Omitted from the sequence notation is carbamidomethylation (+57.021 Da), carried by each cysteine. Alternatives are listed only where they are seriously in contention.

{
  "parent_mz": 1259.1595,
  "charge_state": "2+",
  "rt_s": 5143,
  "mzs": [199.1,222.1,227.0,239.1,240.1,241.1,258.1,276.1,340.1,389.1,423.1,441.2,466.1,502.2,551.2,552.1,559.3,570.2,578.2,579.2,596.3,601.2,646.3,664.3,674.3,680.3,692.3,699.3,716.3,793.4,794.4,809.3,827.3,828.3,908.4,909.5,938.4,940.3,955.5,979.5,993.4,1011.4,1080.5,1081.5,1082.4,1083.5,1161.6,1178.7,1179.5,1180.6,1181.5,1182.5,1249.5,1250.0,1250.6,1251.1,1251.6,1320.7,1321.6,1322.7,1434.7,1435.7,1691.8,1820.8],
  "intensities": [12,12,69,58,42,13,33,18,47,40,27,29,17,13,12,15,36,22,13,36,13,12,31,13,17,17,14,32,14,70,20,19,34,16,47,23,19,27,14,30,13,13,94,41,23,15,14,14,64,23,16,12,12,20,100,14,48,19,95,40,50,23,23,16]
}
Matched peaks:
- 276.1: y2
- 389.1: y3
- 502.2: y4
- 559.3: y5
- 646.3: y6
- 793.4: y7
- 908.4: y8
- 979.5: y9
- 1080.5: y10
- 1179.5: y11
- 1250.6: y12
- 1321.6: y13
- 1434.7: y14
- 1691.8: y16
- 1820.8: y17
- 596.3: b5
- 955.5: b8
- 1083.5: b9
- 258.1: y2-H2O
- 1161.6: y11-H2O
- 239.1: b2-H2O
- 466.1: b4-NH3
- 578.2: b5-H2O
- 579.2: b5-NH3
- 680.3: b6-NH3
- 809.3: b7-NH3
- 938.4: b8-NH3
- 1178.7: b10-H2O
- 1249.5: b11-H2O
- 1320.7: b12-H2O
- 1250.0: prec-H2O^2
- 794.4: y7 13C
- 909.5: y8 13C
- 1081.5: y10 13C
- 1180.6: y11 13C
- 1322.7: y13 13C
- 1435.7: y14 13C
Candidates, best first:
- QKPELTEEQLAAVTADFSGLLEK (prob. 0.99)
Theoretical neutral mass: 2516.3010 Da; Precursor mass error: +1.4 ppm; Intensity explained: 67%; Bond coverage: 17 of 22; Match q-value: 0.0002; Order not fixed by the main ion series: Q1-L5, E22-K23

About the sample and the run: Proteins were subjected to digestion with trypsin. Method used for fragmentation: HCD. Fragment masses are of low resolution, good to about 0.5 m/z.